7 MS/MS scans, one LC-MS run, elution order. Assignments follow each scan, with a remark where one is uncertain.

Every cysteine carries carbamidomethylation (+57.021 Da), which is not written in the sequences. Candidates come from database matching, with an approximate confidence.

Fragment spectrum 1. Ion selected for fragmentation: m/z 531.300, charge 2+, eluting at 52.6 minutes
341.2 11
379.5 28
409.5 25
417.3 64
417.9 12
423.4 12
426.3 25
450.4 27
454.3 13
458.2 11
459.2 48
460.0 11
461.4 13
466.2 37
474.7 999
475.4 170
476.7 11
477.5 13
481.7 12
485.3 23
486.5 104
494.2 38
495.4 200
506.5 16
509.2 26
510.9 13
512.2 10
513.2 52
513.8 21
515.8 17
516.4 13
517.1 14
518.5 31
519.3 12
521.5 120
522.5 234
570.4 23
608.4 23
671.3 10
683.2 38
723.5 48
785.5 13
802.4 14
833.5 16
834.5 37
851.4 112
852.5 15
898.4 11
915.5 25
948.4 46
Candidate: IPQDNDLIK[Label:13C(6)] (confidence 99%)
Calculated monoisotopic mass: 1060.5860 Da
Matched intensity: 55%
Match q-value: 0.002
Species: Saccharomyces cerevisiae
Stretches of unproven order: L7-K9
Annotation: y8++ 474.7, prec-H2O++ 522.5, y7+ 851.4, y6+ 723.5, y8+ 948.4, y4+ 494.2, b6+ 683.2, y7-NH3+ 834.5, y5+ 608.4, y7+ isotope 852.5

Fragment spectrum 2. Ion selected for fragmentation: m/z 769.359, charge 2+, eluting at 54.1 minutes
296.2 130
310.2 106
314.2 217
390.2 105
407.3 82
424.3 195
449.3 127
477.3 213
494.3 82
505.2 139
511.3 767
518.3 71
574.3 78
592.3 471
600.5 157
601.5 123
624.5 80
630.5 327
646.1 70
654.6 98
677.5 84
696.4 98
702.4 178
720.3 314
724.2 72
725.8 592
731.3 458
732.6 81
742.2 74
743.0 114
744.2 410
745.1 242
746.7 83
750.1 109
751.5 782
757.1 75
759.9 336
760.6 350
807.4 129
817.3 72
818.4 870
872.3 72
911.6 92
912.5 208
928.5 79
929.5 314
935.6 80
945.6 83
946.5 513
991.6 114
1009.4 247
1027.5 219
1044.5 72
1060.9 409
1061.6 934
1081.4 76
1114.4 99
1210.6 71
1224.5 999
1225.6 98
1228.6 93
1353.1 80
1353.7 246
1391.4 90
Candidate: SPEYDQSTLSNYK[Label:13C(6)] (confidence 99%)
Calculated monoisotopic mass: 1536.7039 Da
Matched intensity: 54%
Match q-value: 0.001
Species: Saccharomyces cerevisiae
Stretches of unproven order: L9-K13
Annotation: y10+ 1224.5, y9+ 1061.6, y7+ 818.4, y12++ 725.8, y8+ 946.5, b5+ 592.3, y6+ 731.3, prec-H2O++ 760.6, y5+ 630.5, b6+ 720.3, y8-NH3+ 929.5, y11+ 1353.7, b3+ 314.2, b4+ 477.3, b6-H2O+ 702.4, b3-H2O+ 296.2, b7+ 807.4, a4+ 449.3, y10+ isotope 1225.6, y11++ 677.5, y8-H2O+ 928.5, b5-H2O+ 574.3, y9-NH3+ 1044.5

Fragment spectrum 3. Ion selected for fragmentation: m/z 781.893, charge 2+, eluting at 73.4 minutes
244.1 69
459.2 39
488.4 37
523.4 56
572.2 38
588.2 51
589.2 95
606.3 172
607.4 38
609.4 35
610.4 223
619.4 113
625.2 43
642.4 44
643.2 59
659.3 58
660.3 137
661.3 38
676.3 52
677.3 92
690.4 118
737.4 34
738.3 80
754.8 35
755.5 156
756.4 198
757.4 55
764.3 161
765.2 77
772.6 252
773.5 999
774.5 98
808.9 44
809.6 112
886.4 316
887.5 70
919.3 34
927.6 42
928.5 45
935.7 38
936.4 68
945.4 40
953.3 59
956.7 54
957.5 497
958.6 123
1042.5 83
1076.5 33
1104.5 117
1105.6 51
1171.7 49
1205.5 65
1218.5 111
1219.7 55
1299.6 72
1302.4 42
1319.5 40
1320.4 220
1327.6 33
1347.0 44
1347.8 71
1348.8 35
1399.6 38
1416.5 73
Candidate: TNENFAIYSDALAK[Label:13C(6)] (confidence 99%)
Calculated monoisotopic mass: 1561.7720 Da
Matched intensity: 46%
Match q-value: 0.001
Species: Saccharomyces cerevisiae
Stretches of unproven order: T1-N2, I7-Y8, D10-K14
Annotation: y9+ 957.5, y8+ 886.4, y6+ 610.4, y7-NH3+ 756.4, b5+ 606.3, y7-H2O+ 755.5, b6-NH3+ 660.3, y9+ isotope 958.6, y10+ 1104.5, y11+ 1218.5, b5-NH3+ 589.2, b6+ 677.3, y12+ 1347.8, y8+ isotope 887.5, b8-NH3+ 936.4, b8+ 953.3, b6-H2O+ 659.3, y5+ 523.4, y7-NH3+ isotope 757.4, y11+ isotope 1219.7, b5-H2O+ 588.2, y10+ isotope 1105.6, b4+ 459.2, b6-NH3+ isotope 661.3, b5+ isotope 607.4, y12+ isotope 1348.8

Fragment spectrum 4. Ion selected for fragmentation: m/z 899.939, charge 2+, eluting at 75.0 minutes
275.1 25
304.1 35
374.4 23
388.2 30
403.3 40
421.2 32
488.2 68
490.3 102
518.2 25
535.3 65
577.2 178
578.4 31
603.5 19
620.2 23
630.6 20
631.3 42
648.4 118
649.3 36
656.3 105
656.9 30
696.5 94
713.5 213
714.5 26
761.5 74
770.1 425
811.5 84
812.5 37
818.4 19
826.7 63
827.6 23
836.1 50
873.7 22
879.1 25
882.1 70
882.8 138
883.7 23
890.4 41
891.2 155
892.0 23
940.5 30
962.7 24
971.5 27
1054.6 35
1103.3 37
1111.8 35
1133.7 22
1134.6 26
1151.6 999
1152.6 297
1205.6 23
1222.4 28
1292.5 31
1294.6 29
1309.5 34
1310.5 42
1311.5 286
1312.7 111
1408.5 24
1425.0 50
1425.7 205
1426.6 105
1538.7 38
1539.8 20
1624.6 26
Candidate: FIINCPNEDLSSVER[Label:13C(6)] (confidence 99%)
Calculated monoisotopic mass: 1797.8663 Da
Matched intensity: 69%
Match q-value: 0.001
Species: Saccharomyces cerevisiae
Stretches of unproven order: F1-I2, L10-R15
Annotation: y10+ 1151.6, y13++ 770.1, y10+ isotope 1152.6, y11+ 1311.5, y12++ 713.5, y12+ 1425.7, prec-H2O++ 891.2, b5+ 648.4, y11+ isotope 1312.7, y11++ 656.3, y12+ isotope 1426.6, y6+ 696.5, y7+ 811.5, b4+ 488.2, b5-NH3+ 631.3, y13+ 1538.7, y7+ isotope 812.5, b5+ isotope 649.3, y9+ 1054.6, y8+ 940.5, y11-NH3+ 1294.6, b8-NH3+ 971.5, y10-NH3+ 1134.6, b3+ 374.4, y10-H2O+ 1133.7, y13+ isotope 1539.8

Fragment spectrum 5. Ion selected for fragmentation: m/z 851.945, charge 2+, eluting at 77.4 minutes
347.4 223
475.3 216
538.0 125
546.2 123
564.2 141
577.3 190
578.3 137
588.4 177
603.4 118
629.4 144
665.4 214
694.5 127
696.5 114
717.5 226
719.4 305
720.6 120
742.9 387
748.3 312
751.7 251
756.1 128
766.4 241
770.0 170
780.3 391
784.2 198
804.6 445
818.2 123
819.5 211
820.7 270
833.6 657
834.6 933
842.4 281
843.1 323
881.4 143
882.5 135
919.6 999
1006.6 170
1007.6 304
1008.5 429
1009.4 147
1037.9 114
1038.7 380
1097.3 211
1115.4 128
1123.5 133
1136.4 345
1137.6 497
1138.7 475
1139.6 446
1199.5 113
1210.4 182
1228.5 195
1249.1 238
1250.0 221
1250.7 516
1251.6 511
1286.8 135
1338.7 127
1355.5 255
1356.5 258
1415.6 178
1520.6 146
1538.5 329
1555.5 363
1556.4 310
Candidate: TVSEFTLDSEIQTVK[Label:13C(6)] (confidence 50%)
Annotation: y10+ 1139.6, y9+ 1038.7, prec-H2O++ 843.1, b6+ 665.4, y5-NH3+ 577.3, y12+ 1415.6, b5+ 564.2, y11+ 1286.8, b5-H2O+ 546.2

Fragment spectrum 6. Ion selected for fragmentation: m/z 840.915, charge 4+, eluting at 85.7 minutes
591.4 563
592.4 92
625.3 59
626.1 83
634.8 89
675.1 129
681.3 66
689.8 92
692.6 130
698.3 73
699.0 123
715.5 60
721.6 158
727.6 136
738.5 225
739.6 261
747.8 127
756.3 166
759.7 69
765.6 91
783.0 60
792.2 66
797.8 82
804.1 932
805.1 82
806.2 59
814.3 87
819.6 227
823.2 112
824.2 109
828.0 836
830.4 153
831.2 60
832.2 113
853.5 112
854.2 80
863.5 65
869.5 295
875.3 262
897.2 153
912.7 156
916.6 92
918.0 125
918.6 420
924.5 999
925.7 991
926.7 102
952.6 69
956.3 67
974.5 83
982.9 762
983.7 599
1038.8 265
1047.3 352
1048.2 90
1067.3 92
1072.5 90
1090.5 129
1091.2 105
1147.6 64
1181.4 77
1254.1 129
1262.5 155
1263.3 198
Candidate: K[Label:13C(6)]TELIFVDDNSQDGSVEEVDALAHQGYNVR[Label:13C(6)] (confidence 99%)
Calculated monoisotopic mass: 3359.6309 Da
Matched intensity: 48%
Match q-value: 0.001
Species: Saccharomyces cerevisiae
Stretches of unproven order: K1-I5, V16-E17, D20-R30
Annotation: y17++ 925.7, y14++ or y22+++ 804.1, y18++ 982.9, b5+ 591.4, y19++ 1047.3, y24+++ 875.3, y13++ 739.6, b7-H2O+ or b15-H2O++ 819.6, b6+ 738.5, b13++ 756.3, y23++ 1262.5, y16++ 897.2, y20+++ 727.6, y12++ 675.1, y20++ 1090.5, b12++ 699.0, y15++ 853.5, b25+++ or y17-H2O++ 916.6, b5+ isotope 592.4, y21+++ 765.6, b10+ 1181.4, b8+ 952.6, y21++ 1147.6, y11++ 625.3

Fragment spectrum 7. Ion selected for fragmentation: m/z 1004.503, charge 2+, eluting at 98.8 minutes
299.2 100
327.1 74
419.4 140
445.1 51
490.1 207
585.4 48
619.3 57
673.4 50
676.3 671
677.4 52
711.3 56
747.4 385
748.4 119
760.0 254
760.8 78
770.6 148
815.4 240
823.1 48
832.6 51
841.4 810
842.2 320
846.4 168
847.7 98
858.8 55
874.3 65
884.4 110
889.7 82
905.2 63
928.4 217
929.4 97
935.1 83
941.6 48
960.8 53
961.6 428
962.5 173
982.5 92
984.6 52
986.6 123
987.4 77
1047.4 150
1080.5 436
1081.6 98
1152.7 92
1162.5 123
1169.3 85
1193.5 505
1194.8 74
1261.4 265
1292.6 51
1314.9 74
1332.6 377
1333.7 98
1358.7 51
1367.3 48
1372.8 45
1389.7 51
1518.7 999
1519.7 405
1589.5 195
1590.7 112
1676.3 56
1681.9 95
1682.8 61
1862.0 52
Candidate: YYYPEVILDVAGEASNAK[Label:13C(6)] (confidence 70%)
Annotation: y15+ 1518.7, y16++ 841.4, y12+ 1193.5, y11+ 1080.5, y15+ isotope 1519.7, y15++ 760.0, b6+ 815.4, b7+ 928.4, b3+ 490.1, y11+ isotope 1081.6, b7+ isotope 929.4, y16+ 1681.9, b2+ 327.1, y16+ isotope 1682.8, y14++ 711.3, y16-H2O++ 832.6, y13+ 1292.6

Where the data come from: The analysed material came from Saccharomyces cerevisiae. The study looks for older proteins that are asymmetrically kept by budding yeast mother cells during division. Cells were synchronized in G1 with alpha-factor mating pheromone, then grown through one cycle while newly made proteins were labelled with a stable isotope amino acid. Mother and daughter cells were then separated and analysed in three datasets, each split into fractions. The peptides come from proteins digested with trypsin. Spectra were acquired on LTQ Orbitrap. Fragment m/z values are accurate only to about 0.5.